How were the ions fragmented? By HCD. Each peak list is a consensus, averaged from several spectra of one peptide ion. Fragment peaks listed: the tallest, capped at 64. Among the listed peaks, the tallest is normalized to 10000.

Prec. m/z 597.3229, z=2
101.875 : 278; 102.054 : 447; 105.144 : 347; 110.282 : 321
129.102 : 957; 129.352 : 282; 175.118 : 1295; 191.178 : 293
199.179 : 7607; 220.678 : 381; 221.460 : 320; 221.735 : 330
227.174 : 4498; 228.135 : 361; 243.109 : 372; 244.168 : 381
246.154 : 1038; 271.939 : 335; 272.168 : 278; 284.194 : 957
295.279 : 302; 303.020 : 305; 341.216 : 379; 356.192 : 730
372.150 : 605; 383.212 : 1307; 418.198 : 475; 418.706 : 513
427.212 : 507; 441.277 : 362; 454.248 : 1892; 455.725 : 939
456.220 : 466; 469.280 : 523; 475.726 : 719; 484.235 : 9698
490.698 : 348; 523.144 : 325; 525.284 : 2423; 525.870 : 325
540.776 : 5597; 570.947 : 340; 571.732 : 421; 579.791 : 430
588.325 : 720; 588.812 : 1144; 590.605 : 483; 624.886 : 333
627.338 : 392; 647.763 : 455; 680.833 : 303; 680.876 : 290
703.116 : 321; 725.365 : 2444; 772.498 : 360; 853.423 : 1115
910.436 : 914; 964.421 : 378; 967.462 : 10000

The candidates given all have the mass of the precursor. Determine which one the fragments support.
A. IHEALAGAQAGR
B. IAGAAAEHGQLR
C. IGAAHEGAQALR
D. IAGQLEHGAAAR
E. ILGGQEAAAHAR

E, sequence ILGGQEAAAHAR.

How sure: confident
Annotation:
Imm-E 102.05
y1+ 175.12
a2+ 199.18
b2+ 227.17
internal LGG 228.14
internal GGQ 243.11
y2+ 246.15
b3+ 284.19
b4+ 341.22
internal LGGQ 356.19
internal GGQE 372.15
y3+ 383.21
y8-NH3++ 418.71
y8++ 427.21
y4+ 454.25
y9++ 455.73
y9++ 13C 456.22
y10-NH3++ 475.73
y10++ 484.24
y5+ 525.28
y11++ 540.78
y7+ 725.37
y8+ 853.42
y9+ 910.44
y10+ 967.46